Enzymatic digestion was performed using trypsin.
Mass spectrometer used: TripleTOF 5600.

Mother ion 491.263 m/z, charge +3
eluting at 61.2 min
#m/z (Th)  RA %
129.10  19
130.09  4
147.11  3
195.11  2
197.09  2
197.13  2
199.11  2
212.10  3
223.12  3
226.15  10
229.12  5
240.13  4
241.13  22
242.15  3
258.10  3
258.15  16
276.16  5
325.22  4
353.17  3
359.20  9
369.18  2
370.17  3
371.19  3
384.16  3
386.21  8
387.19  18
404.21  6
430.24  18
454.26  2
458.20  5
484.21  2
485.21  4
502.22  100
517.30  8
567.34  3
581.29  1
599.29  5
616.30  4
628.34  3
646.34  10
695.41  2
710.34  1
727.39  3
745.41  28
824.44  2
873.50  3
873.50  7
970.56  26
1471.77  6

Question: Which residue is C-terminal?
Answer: K, that is, lysine.

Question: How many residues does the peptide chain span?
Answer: A total of 12 residues.

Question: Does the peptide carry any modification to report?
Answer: No reportable modification.

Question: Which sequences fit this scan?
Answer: TREDPKVEIQEK - firm

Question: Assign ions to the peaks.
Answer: y1 147.11; int. VE 229.12; b2-NH3 241.13; y2-H2O 258.15; y2 276.16; int. PKV 325.22; a3 359.20; b3-NH3 370.17; int. EIQ 371.19; y3-H2O 386.21; y3-NH3 387.19; y3 404.21; int. PKVE 454.26; b4-H2O 484.21; b4-NH3 485.21; b4 502.22; y4 517.30; y5-H2O 628.34; y5 646.34; int. PKVEIQ 695.41; b6-NH3 710.34; y6-H2O 727.39; y6 745.41; y7 873.50; y8 970.56; precursor 1471.77